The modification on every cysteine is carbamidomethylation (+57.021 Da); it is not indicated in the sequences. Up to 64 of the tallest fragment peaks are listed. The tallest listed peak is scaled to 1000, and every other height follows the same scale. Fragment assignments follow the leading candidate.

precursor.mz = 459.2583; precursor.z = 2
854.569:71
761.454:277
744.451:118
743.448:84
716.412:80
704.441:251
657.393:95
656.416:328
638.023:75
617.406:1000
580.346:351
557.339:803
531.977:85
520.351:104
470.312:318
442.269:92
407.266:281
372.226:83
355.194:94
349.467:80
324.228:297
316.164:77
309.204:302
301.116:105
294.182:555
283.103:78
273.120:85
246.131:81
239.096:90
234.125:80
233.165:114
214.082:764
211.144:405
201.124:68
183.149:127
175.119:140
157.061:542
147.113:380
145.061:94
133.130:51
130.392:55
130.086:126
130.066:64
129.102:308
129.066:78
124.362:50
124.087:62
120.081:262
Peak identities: 617.406 is y5 | 214.082 is b3 | 294.182 is y2 | 157.061 is b2 | 211.144 is int. PL | 147.113 is y1 | 129.102 is y1-H2O | 309.204 is y5++ | 324.228 is int. PLI | 407.266 is y3 | 761.454 is y7 | 120.081 is F immonium | 704.441 is y6 | 183.149 is int. PL-CO | 130.086 is y1-NH3 | 301.116 is b4 | 520.351 is y4 | 145.061 is int. GS | 273.120 is a4 | 743.448 is y7-H2O | 372.226 is y7-H2O++ | 283.103 is b4-H2O | 129.066 is a2
Putative peptide: (fo)-GAGSPLIFK
Confidence in the match: 90%
Elemental formula: C43H68N10O12 | Calculated mass: 916.5018 Da | Precursor error: +0.2 ppm | From protein: Uncharacterized protein LOC113499552 (LOC113499552, A0A7E5W5V6) | Residues: 113-121 | Residues the ladder does not order: G1-A2

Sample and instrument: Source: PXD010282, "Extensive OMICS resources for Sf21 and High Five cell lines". Species listed for the study: Spodoptera frugiperda and Trichoplusia ni. The protein sample was treated with trypsin for digestion. Processing: isotope clusters collapsed and converted to charge 1; other peaks left as measured.